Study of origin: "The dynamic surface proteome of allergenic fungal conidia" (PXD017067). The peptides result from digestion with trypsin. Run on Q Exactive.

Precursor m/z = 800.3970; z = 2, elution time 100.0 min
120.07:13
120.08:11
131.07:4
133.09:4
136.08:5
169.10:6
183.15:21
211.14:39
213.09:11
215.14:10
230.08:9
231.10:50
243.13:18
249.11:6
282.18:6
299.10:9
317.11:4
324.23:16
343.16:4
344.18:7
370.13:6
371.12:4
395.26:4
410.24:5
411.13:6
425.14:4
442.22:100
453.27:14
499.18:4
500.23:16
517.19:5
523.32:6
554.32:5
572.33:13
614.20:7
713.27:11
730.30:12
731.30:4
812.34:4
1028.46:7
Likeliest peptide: DNSAENVVGAAPLIET
Posterior probability: 90%
PTMs: none | Theoretical neutral mass: 1598.7788 Da | Error: +0.4 ppm | Intensity explained: 45% | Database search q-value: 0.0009 | Source protein: Vacuolar proton pump subunit B (AFUA_2G13240, Q4X0J7) | Order not shown by the fragments: D1-N2, A4-E5, N6-V7, V8-A11, P12-I14
Fragment assignments:
120.07:13 (y1)
120.08:11 (unknown)
131.07:4 (unknown)
133.09:4 (unknown)
136.08:5 (unknown)
169.10:6 (unknown)
183.15:21 (unknown)
211.14:39 (unknown)
213.09:11 (unknown)
215.14:10 (unknown)
230.08:9 (b2)
231.10:50 (y2-H2O)
243.13:18 (unknown)
249.11:6 (y2)
282.18:6 (APL internal)
299.10:9 (b3-H2O)
317.11:4 (b3)
324.23:16 (PLI internal)
343.16:4 (ENV internal)
344.18:7 (y3-H2O)
370.13:6 (b4-H2O)
371.12:4 (b4-NH3)
395.26:4 (APLI internal)
410.24:5 (unknown)
411.13:6 (unknown)
425.14:4 (unknown)
442.22:100 (unknown)
453.27:14 (PLIE internal)
499.18:4 (b5-H2O)
500.23:16 (unknown)
517.19:5 (b5)
523.32:6 (unknown)
554.32:5 (y5-H2O)
572.33:13 (y5)
614.20:7 (b6-NH3)
713.27:11 (b7-NH3)
730.30:12 (b7)
731.30:4 (unknown)
812.34:4 (b8-NH3)
1028.46:7 (b11)